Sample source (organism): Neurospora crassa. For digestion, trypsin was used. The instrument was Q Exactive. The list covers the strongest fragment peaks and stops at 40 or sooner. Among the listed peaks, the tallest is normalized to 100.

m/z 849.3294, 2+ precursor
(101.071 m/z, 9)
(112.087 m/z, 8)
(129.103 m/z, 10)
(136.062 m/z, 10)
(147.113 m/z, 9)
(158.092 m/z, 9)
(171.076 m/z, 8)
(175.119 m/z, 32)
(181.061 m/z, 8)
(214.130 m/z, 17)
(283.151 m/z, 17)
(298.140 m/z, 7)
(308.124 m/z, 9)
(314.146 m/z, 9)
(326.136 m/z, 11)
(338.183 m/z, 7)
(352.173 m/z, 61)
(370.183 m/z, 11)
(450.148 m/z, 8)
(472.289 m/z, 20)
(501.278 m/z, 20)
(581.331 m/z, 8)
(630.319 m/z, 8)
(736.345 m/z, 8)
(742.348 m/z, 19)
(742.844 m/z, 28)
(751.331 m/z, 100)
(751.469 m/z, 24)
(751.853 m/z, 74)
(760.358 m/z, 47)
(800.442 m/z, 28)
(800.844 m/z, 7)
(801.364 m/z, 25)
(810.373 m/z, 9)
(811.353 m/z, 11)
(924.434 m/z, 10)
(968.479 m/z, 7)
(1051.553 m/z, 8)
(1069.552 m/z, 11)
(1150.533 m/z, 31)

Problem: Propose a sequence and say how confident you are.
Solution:
1) RGS[+79.9663]S[+79.9663]PELGGNNMYR	99%

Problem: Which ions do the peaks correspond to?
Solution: {"112.087": "immonium R-NH3", "158.092": "y1-NH3", "175.119": "y1", "214.130": "b2", "283.151": "b3-H3PO4", "338.183": "y2", "450.148": "b4-H3PO4", "811.353": "y7", "924.434": "y8", "1150.533": "y10"}